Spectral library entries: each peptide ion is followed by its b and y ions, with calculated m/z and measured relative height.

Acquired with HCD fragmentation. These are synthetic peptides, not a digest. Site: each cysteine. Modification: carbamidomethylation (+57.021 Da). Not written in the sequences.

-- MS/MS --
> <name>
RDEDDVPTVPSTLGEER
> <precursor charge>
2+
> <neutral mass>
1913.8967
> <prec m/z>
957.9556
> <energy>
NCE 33
m/z & I(rel) & label \\
1758.803 & 4 & y16 \\
1740.792 & 7 & b16 \\
1643.776 & 4 & y15 \\
1611.750 & 10 & b15 \\
1514.733 & 3 & y14 \\
1425.686 & 3 & b13 \\
1399.706 & 22 & y13 \\
1284.679 & 60 & y12 \\
1185.611 & 31 & y11 \\
1088.558 & 2 & y10 \\
1027.469 & 17 & b9 \\
987.511 & 2 & y9 \\
928.401 & 4 & b8 \\
888.442 & 17 & y8 \\
822.392 & 4 & y15 2+ \\
730.300 & 20 & b6 \\
631.232 & 100 & b5 \\
603.310 & 3 & y5 \\
516.205 & 43 & b4 \\
490.226 & 3 & y4 \\
401.178 & 6 & b3 \\
304.162 & 24 & y2 \\
272.135 & 12 & b2 \\
175.119 & 22 & y1 \\

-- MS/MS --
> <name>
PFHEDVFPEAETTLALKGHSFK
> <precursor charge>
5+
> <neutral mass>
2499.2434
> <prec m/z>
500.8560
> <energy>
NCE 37
m/z & I(rel) & label \\
1098.489 & 5 & b9 \\
1000.594 & 14 & y9 \\
887.510 & 47 & y8 \\
872.394 & 79 & b7 \\
816.473 & 37 & y7 \\
725.325 & 100 & b6 \\
703.389 & 53 & y6 \\
701.888 & 5 & y13 2+ \\
666.370 & 11 & y12 2+ \\
626.257 & 77 & b5 \\
601.848 & 20 & y11 2+ \\
575.294 & 67 & y5 \\
551.324 & 14 & y10 2+ \\
549.748 & 6 & b9 2+ \\
518.272 & 17 & y4 \\
511.230 & 14 & b4 \\
500.801 & 75 & y9 2+ \\
485.227 & 7 & b8 2+ \\
444.259 & 37 & y8 2+ \\
436.701 & 13 & b7 2+ \\
408.740 & 19 & y7 2+ \\
382.187 & 19 & b3 \\
381.213 & 32 & y3 \\
363.166 & 24 & b6 2+ \\
352.198 & 13 & y6 2+ \\
313.632 & 43 & b5 2+ \\
294.181 & 19 & y2 \\
245.128 & 16 & b2 \\
147.113 & 50 & y1 \\

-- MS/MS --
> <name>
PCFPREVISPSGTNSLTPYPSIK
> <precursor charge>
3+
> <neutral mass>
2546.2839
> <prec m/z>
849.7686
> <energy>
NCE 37
m/z & I(rel) & label \\
1327.646 & 6 & b12 \\
1119.604 & 5 & y10 \\
1086.540 & 27 & b9 \\
999.508 & 18 & b8 \\
945.496 & 4 & y18 2+ \\
918.529 & 4 & y8 \\
886.424 & 19 & b7 \\
805.445 & 18 & y7 \\
787.356 & 9 & b6 \\
704.398 & 50 & y6 \\
607.345 & 13 & y5 \\
543.774 & 6 & b9 2+ \\
500.258 & 4 & b8 2+ \\
444.282 & 100 & y4 \\
443.716 & 11 & b7 2+ \\
405.159 & 9 & b3 \\
394.181 & 12 & b6 2+ \\
347.229 & 11 & y3 \\
260.197 & 13 & y2 \\
258.091 & 23 & b2 \\
147.113 & 15 & y1 \\

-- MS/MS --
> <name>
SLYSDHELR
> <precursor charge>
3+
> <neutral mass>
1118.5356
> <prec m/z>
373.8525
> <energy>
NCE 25
m/z & I(rel) & label \\
919.427 & 1 & y7 \\
756.363 & 10 & y6 \\
669.331 & 8 & y5 \\
554.305 & 8 & y4 \\
516.759 & 4 & y8 2+ \\
460.217 & 100 & y7 2+ \\
451.219 & 10 & b4 \\
417.246 & 6 & y3 \\
378.685 & 28 & y6 2+ \\
364.187 & 1 & b3 \\
352.156 & 1 & b6 2+ \\
335.169 & 9 & y5 2+ \\
288.203 & 7 & y2 \\
277.656 & 9 & y4 2+ \\
201.123 & 9 & b2 \\
175.119 & 3 & y1 \\

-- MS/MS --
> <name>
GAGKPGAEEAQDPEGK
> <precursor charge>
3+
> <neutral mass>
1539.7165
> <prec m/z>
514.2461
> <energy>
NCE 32
m/z & I(rel) & label \\
1227.549 & 6 & y12 \\
873.395 & 14 & y8 \\
868.416 & 9 & b10 \\
797.379 & 28 & b9 \\
744.352 & 39 & y7 \\
706.836 & 28 & y14 2+ \\
673.315 & 31 & y6 \\
668.336 & 33 & b8 \\
614.278 & 35 & y12 2+ \\
545.257 & 36 & y5 \\
539.294 & 17 & b7 \\
430.230 & 100 & y4 \\
399.193 & 4 & b9 2+ \\
337.161 & 6 & y6 2+ \\
334.672 & 5 & b8 2+ \\
314.182 & 7 & b4 \\
215.618 & 4 & y4 2+ \\
204.134 & 29 & y2 \\
147.113 & 10 & y1 \\
129.066 & 28 & b2 \\

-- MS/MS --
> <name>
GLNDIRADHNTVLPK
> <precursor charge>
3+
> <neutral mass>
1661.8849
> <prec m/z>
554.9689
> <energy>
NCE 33
m/z & I(rel) & label \\
855.432 & 16 & b8 \\
746.897 & 58 & y13 2+ \\
710.371 & 21 & b13 2+ \\
689.875 & 16 & y12 2+ \\
671.409 & 9 & y6 \\
653.829 & 24 & b12 2+ \\
632.362 & 23 & y11 2+ \\
604.294 & 48 & b11 2+ \\
575.820 & 9 & y10 2+ \\
553.771 & 20 & b10 2+ \\
496.749 & 13 & b9 2+ \\
404.737 & 5 & y7 2+ \\
400.183 & 5 & b4 \\
357.250 & 10 & y3 \\
244.166 & 100 & y2 \\
171.113 & 47 & b2 \\
147.113 & 48 & y1 \\

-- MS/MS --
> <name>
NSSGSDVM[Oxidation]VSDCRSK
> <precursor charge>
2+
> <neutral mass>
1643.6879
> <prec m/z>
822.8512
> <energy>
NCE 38
m/z & I(rel) & label \\
1443.620 & 12 & y13 \\
1097.508 & 16 & y9 \\
998.439 & 35 & y8 \\
851.404 & 49 & y7 \\
752.336 & 78 & y6 \\
665.304 & 15 & y5 \\
550.277 & 100 & y4 \\
202.082 & 41 & b2 \\

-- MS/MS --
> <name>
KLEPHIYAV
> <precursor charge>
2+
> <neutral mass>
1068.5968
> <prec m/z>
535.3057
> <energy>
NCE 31
m/z & I(rel) & label \\
952.525 & 11 & b8 \\
941.509 & 10 & y8 \\
881.488 & 17 & b7 \\
828.425 & 6 & y7 \\
718.425 & 46 & b6 \\
699.382 & 20 & y6 \\
605.341 & 100 & b5 \\
602.330 & 8 & y5 \\
476.766 & 23 & b8 2+ \\
441.248 & 32 & b7 2+ \\
371.229 & 11 & b3 \\
359.716 & 49 & b6 2+ \\
352.187 & 13 & y3 \\
303.174 & 65 & b5 2+ \\
189.123 & 34 & y2 \\
118.086 & 38 & y1 \\